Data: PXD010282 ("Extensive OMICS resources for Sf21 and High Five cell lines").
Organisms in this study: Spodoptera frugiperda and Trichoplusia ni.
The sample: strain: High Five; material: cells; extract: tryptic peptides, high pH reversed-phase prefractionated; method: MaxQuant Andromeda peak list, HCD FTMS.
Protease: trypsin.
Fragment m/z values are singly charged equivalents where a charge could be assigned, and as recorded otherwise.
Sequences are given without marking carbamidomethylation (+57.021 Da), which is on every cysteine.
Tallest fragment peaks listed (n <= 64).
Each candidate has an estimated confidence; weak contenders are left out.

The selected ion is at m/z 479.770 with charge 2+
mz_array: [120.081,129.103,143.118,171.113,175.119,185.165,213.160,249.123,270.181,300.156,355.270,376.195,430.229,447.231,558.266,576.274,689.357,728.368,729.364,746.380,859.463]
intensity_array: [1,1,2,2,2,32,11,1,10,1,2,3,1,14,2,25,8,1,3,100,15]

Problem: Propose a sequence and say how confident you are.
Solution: {"VLGLEASNR": "99%"}

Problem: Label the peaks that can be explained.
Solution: [(746.38, "y7"), (185.17, "a2"), (576.27, "y5"), (859.46, "y8"), (447.23, "y4"), (213.16, "b2"), (270.18, "b3"), (689.36, "y6"), (376.20, "y3"), (171.11, "LG internal"), (143.12, "LG-CO internal"), (175.12, "y1"), (558.27, "y5-H2O"), (728.37, "y7-H2O"), (300.16, "GLE internal")]

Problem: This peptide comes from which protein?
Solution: Peroxisomal N(1)-acetyl-spermine/spermidine oxidase-like (LOC113493827, A0A7E5VH54, Trichoplusia ni), residues 27 to 35.

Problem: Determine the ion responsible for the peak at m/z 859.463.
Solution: m/z 859.463, ion y8, the last 8 residues (LGLEASNR), charge 1+.

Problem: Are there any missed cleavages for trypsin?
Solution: The peptide contains none.

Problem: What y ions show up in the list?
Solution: y1, y3, y4, y5, y6, y7 and y8.